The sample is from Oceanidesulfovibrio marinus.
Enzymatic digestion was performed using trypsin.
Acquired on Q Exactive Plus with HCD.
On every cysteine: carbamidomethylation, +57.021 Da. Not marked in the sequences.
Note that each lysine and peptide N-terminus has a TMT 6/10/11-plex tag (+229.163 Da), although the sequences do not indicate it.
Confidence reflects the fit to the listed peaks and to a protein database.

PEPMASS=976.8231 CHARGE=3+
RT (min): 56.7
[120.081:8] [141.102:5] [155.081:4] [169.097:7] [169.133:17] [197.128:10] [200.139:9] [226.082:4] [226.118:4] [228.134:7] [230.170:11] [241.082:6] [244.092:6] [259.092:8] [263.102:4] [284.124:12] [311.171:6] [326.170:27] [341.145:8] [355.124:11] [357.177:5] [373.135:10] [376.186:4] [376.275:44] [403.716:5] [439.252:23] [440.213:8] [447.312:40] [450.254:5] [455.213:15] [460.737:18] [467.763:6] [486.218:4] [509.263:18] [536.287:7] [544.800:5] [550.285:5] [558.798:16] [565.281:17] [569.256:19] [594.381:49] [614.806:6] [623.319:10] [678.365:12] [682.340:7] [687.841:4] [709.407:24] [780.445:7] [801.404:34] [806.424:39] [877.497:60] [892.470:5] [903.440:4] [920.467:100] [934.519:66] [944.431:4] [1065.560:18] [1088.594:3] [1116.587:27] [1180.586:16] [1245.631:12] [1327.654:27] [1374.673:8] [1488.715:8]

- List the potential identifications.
  GYDLQNPVEENIFDMGPADFAK
ID confidence: firm

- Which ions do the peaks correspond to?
  376.275 -> y1, 447.312 -> y2, 594.381 -> y3, 709.407 -> y4, 780.445 -> y5, 877.497 -> y6, 439.252 -> y6 2+, 934.519 -> y7, 467.763 -> y7 2+, 1065.560 -> y8, 1180.586 -> y9, 1327.654 -> y10, 450.254 -> b2, 565.281 -> b3, 678.365 -> b4, 806.424 -> b5, 920.467 -> b6, 1116.587 -> b8, 1245.631 -> b9, 1374.673 -> b10, 1488.715 -> b11, 903.440 -> b6-NH3, 892.470 -> a6, 1088.594 -> a8, 141.102 -> int. PA-CO, 155.081 -> int. GP, 169.097 -> int. PA, 169.133 -> int. PV-CO, 197.128 -> int. PV, 200.139 -> int. NI-CO, 226.082 -> int. EN-H2O, 226.118 -> int. GPA, 228.134 -> int. NI, 241.082 -> int. EE-H2O, 244.092 -> int. EN, 259.092 -> int. EE, 263.102 -> int. FD, 284.124 -> int. PAD, 311.171 -> int. NPV, 326.170 -> int. PVE, 341.145 -> int. GPAD, 355.124 -> int. EEN-H2O, 357.177 -> int. DLQ, 373.135 -> int. EEN, 376.186 -> int. IFD, 440.213 -> int. NPVE, 455.213 -> int. PVEE, 486.218 -> int. EENI, 569.256 -> int. PVEEN, 682.340 -> int. PVEENI, 120.081 -> Imm-F, 230.170 -> intact tag

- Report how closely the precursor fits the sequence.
  The theoretical value, m/z 976.8212, yields a relative error of +2.0 ppm.

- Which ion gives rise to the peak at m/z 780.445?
  The signal at m/z 780.445 corresponds to y5, namely the last 5 residues (ADFAK), charge 1+.